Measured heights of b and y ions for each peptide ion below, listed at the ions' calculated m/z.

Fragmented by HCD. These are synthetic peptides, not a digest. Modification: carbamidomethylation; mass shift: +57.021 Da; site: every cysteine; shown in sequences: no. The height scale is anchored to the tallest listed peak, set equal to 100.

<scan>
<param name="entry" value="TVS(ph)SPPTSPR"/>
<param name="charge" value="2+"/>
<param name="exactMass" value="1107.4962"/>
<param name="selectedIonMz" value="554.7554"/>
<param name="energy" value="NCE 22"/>
<MZ>175.119 201.123 272.172 327.682 359.204 368.122 454.697 455.154 460.251 504.232 552.207 557.304 654.357 741.389 750.307 908.387</MZ>
<h>1 62 11 19 9 14 4 9 1 4 1 15 86 21 3 100</h>
<annotation>"y1+" "b2+" "y2+" "y6++" "y3+" "b3+" "y8++" "b4+" "y4+" "y9++" "b5+" "y5+" "y6+" "y7+" "b7+" "y8+"</annotation>
</scan>

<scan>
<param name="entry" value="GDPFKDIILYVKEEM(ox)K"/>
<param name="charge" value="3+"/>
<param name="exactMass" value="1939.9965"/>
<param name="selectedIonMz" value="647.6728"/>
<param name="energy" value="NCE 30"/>
<MZ>147.113 173.056 270.108 340.668 387.195 390.202 417.177 443.737 471.734 500.279 528.276 545.272 581.811 584.818 641.360 660.299 680.328 698.873 762.921 773.383 779.397 836.455 884.981 886.467 942.460 999.551 1055.544 1162.614 1168.628 1261.683</MZ>
<h>6 12 6 6 6 31 4 12 45 12 31 6 4 4 2 12 86 12 35 76 94 24 31 100 100 57 37 18 4 2</h>
<annotation>"y1+" "b2+" "b3+" "y5++" "b7++" "y6++" "b4+" "b8++" "y7++" "b9++" "y8++" "b5+" "b10++" "y9++" "y10++" "b6+" "y5+" "y11++" "y12++" "b7+" "y6+" "y13++" "y14++" "b8+" "y7+" "b9+" "y8+" "b10+" "y9+" "b11+"</annotation>
</scan>

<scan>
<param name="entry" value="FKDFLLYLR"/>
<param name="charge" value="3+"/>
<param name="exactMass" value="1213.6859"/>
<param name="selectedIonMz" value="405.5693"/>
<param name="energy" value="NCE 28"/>
<MZ>175.119 226.137 276.171 282.679 288.203 391.198 451.266 538.266 564.350 651.350 677.434 764.434</MZ>
<h>15 5 3 3 25 7 100 10 50 20 1 3</h>
<annotation>"y1+" "y3++" "b2+" "y4++" "y2+" "b3+" "y3+" "b4+" "y4+" "b5+" "y5+" "b6+"</annotation>
</scan>

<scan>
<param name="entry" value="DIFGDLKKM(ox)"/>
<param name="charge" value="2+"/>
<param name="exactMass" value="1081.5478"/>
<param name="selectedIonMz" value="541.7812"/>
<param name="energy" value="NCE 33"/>
<MZ>166.053 229.118 268.167 294.148 325.681 354.191 376.187 422.243 427.726 433.208 484.268 535.327 548.235 650.354 707.376 854.444 917.509</MZ>
<h>13 54 4 38 5 20 4 26 100 16 5 29 3 18 79 71 3</h>
<annotation>"y1+" "b2+" "y4++" "y2+" "y5++" "y6++" "b3+" "y3+" "y7++" "b4+" "y8++" "y4+" "b5+" "y5+" "y6+" "y7+" "b8+"</annotation>
</scan>

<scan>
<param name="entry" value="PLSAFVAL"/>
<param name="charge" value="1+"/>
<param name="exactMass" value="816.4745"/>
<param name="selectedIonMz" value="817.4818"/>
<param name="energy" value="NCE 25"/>
<MZ>211.144 298.176 369.213 449.276 516.282 520.313 607.345 615.350 686.387</MZ>
<h>1 6 13 2 43 2 3 100 61</h>
<annotation>"b2+" "b3+" "b4+" "y4+" "b5+" "y5+" "y6+" "b6+" "b7+"</annotation>
</scan>

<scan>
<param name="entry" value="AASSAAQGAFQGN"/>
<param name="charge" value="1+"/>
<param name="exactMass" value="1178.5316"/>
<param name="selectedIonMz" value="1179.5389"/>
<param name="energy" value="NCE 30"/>
<MZ>317.146 318.141 388.183 459.220 465.209 587.278 593.268 644.300 715.337 721.326 862.405</MZ>
<h>61 71 93 65 78 51 58 65 88 42 100</h>
<annotation>"b4+" "y3+" "b5+" "b6+" "y4+" "b7+" "y6+" "b8+" "b9+" "y7+" "b10+"</annotation>
</scan>

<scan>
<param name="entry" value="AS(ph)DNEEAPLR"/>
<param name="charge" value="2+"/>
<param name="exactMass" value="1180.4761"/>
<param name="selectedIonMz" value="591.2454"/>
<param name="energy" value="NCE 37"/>
<MZ>175.119 239.043 288.203 385.256 456.293 585.336 714.378 828.421 943.448</MZ>
<h>29 1 6 80 100 75 36 28 6</h>
<annotation>"y1+" "b2+" "y2+" "y3+" "y4+" "y5+" "y6+" "y7+" "y8+"</annotation>
</scan>

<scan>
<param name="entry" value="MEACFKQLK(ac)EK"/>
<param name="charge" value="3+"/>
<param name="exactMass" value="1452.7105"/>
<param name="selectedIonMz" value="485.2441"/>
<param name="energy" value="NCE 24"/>
<MZ>147.113 261.090 446.261 481.787 559.345 561.802 597.321 661.842 687.404 815.499 962.567</MZ>
<h>3 13 3 3 4 12 92 100 7 3 3</h>
<annotation>"y1+" "b2+" "y3+" "y7++" "y4+" "y8++" "y9++" "y10++" "y5+" "y6+" "y7+"</annotation>
</scan>

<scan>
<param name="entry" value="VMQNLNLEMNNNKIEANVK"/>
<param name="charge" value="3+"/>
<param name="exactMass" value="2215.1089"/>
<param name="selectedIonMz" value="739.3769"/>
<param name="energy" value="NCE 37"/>
<MZ>147.113 231.116 246.181 359.175 360.224 431.261 473.218 515.288 560.304 572.309 586.302 637.830 673.388 702.351 758.893 801.483 815.914 872.457 915.526 1029.569 1143.612 1274.652 1403.695 1516.779 1630.822</MZ>
<h>100 43 51 22 46 71 14 11 97 29 9 35 82 35 17 25 22 9 20 40 35 35 25 11 9</h>
<annotation>"y1+" "b2+" "y2+" "b3+" "y3+" "y4+" "b4+" "y9++" "y5+" "y10++" "b5+" "y11++" "y6+" "y12++" "y13++" "y7+" "y14++" "y15++" "y8+" "y9+" "y10+" "y11+" "y12+" "y13+" "y14+"</annotation>
</scan>

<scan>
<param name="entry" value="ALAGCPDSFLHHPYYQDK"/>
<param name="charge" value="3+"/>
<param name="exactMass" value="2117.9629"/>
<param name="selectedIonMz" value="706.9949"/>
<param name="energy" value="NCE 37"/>
<MZ>147.113 185.128 256.166 262.140 313.187 390.198 553.262 674.328 716.325 775.357 813.378 823.884 950.437 1087.496 1200.580 1434.680 1646.760</MZ>
<h>32 100 16 29 20 16 39 9 21 8 98 27 28 17 11 9 6</h>
<annotation>"y1+" "b2+" "b3+" "y2+" "b4+" "y3+" "y4+" "y10++" "y5+" "y12++" "y6+" "y13++" "y7+" "y8+" "y9+" "y11+" "y13+"</annotation>
</scan>

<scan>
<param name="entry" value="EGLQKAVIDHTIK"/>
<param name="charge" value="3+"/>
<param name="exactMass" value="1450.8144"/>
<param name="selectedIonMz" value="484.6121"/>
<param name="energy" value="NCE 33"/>
<MZ>147.113 187.071 249.655 260.197 307.169 361.245 363.711 413.245 428.214 448.764 498.303 512.811 556.309 576.840 596.820 613.330 627.346 633.382 653.362 661.893 726.414 825.483 896.520 954.525 1024.615</MZ>
<h>55 11 31 16 9 35 26 8 3 8 62 23 8 5 2 94 18 3 3 13 100 29 33 2 5</h>
<annotation>"y1+" "b2+" "y4++" "y2+" "y5++" "y3+" "y6++" "y7++" "b4+" "y8++" "y4+" "y9++" "b5+" "y10++" "b11++" "y5+" "b6+" "y11++" "b12++" "y12++" "y6+" "y7+" "y8+" "b9+" "y9+"</annotation>
</scan>

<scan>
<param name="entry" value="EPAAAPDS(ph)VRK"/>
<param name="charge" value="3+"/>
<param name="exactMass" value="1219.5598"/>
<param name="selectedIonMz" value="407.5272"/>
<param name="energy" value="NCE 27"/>
<MZ>147.113 201.645 227.103 303.214 391.184 402.282 426.702 462.221 497.740 569.281 781.360 852.398</MZ>
<h>3 2 3 4 100 5 44 9 11 5 28 3</h>
<annotation>"y1+" "y3++" "b2+" "y2+" "y6++" "y3+" "y7++" "y8++" "y9++" "y4+" "y6+" "y7+"</annotation>
</scan>

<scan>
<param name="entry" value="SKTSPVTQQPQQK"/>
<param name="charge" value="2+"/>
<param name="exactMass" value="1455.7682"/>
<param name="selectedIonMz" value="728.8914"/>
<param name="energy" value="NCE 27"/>
<MZ>147.113 216.134 275.171 317.182 403.230 404.214 500.283 527.288 527.780 570.804 591.809 600.335 621.328 628.341 655.839 685.375 701.383 756.400 829.441 857.448 956.516 957.500 1053.569 1054.553 1140.601 1182.611 1241.648 1310.670</MZ>
<h>6 47 9 20 2 38 62 19 7 9 1 19 7 12 8 7 9 12 11 32 6 38 100 37 41 11 56 6</h>
<annotation>"y1+" "b2+" "y2+" "b3+" "y3+" "b4+" "y4+" "y9++" "b10++" "y10++" "b11++" "b6+" "y11++" "y5+" "b12++" "y12++" "b7+" "y6+" "b8+" "y7+" "y8+" "b9+" "y9+" "b10+" "y10+" "b11+" "y11+" "b12+"</annotation>
</scan>